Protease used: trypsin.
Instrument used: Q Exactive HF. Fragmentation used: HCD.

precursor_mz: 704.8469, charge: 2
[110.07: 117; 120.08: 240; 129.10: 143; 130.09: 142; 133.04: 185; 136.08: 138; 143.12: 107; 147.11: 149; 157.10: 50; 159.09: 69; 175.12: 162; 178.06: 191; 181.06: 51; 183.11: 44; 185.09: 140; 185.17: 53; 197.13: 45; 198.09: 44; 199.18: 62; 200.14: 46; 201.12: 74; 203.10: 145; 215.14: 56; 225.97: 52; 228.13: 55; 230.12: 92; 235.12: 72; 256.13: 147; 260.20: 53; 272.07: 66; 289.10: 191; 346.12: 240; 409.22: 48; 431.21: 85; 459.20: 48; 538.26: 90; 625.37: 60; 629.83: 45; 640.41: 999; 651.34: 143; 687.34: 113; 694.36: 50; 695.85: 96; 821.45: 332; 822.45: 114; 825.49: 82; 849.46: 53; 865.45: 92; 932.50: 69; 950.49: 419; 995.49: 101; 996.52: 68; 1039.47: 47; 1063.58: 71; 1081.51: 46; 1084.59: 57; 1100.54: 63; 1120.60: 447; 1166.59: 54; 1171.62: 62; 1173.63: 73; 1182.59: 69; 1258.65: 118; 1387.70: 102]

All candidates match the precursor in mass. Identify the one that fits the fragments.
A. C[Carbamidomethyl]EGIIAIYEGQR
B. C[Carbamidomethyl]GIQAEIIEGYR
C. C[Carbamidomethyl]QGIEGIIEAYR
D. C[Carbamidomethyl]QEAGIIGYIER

C[Carbamidomethyl]QGIEGIIEAYR, option C.

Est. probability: 99%
Peak labels: 175.12 = y1; 409.22 = y3; 538.26 = y4; 651.34 = y5; 821.45 = y7; 950.49 = y8; 1063.58 = y9; 1120.60 = y10; 289.10 = b2; 346.12 = b3; 459.20 = b4; 932.50 = y8-H2O; 272.07 = b2-NH3; 133.04 = a1; 431.21 = a4; 695.85 = precursor-H2O++; 136.08 = Y immonium